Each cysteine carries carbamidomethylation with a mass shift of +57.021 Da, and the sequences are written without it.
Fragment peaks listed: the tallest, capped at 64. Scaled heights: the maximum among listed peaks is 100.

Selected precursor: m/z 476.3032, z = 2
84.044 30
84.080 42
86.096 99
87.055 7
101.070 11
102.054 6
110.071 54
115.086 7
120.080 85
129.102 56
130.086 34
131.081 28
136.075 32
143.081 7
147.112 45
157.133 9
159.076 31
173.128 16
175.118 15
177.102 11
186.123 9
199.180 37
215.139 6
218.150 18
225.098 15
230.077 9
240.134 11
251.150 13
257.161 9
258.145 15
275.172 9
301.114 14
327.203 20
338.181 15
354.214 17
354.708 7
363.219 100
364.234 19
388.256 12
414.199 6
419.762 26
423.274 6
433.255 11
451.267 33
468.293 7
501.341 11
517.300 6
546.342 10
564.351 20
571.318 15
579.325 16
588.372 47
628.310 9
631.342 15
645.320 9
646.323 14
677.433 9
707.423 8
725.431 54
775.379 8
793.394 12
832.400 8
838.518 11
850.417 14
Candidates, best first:
1. ILHSLLQK | confident, 99%
Modified residues: none; Molecular formula: C44H78N12O11; Calculated mass: 950.5913 Da; Precursor mass error: +0.6 ppm; Source protein: Uroporphyrinogen decarboxylase (KIW84_053866, A0A9D4WWA2); Residues: 215-222; Observed mass: 950.592 Da; Order not shown by the fragments: none
Fragment assignments:
84.044 30 imm. Q-NH3
84.080 42 imm. K-NH3
86.096 99 imm. L/I
87.055 7 unassigned
101.070 11 imm. Q
102.054 6 unassigned
110.071 54 imm. H
115.086 7 unassigned
120.080 85 unassigned
129.102 56 y1-H2O
130.086 34 y1-NH3
131.081 28 unassigned
136.075 32 unassigned
143.081 7 unassigned
147.112 45 y1
157.133 9 unassigned
159.076 31 unassigned
173.128 16 unassigned
175.118 15 unassigned
177.102 11 unassigned
186.123 9 unassigned
199.180 37 a2
215.139 6 unassigned
218.150 18 unassigned
225.098 15 internal HS
230.077 9 unassigned
240.134 11 unassigned
251.150 13 internal LH
257.161 9 y2-H2O
258.145 15 y2-NH3
275.172 9 y2
301.114 14 unassigned
327.203 20 unassigned
338.181 15 internal LHS
354.214 17 y6-H2O++
354.708 7 y6-NH3++
363.219 100 y6++
364.234 19 b3
388.256 12 y3
414.199 6 unassigned
419.762 26 y7++
423.274 6 a4
433.255 11 b4-H2O
451.267 33 b4
468.293 7 unassigned
501.341 11 y4
517.300 6 unassigned
546.342 10 b5-H2O
564.351 20 b5
571.318 15 unassigned
579.325 16 unassigned
588.372 47 y5
628.310 9 unassigned
631.342 15 unassigned
645.320 9 unassigned
646.323 14 unassigned
677.433 9 b6
707.423 8 y6-H2O
725.431 54 y6
775.379 8 unassigned
793.394 12 unassigned
832.400 8 unassigned
838.518 11 y7
850.417 14 unassigned

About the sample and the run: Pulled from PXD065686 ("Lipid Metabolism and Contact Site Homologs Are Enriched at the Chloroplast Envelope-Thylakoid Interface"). The analysed material came from Lathyrus oleraceus. Experimental condition: material: chloroplast membrane fraction; extract: sucrose gradient membrane fraction, in-gel tryptic digest. Proteins were digested with trypsin. Run on Orbitrap Eclipse.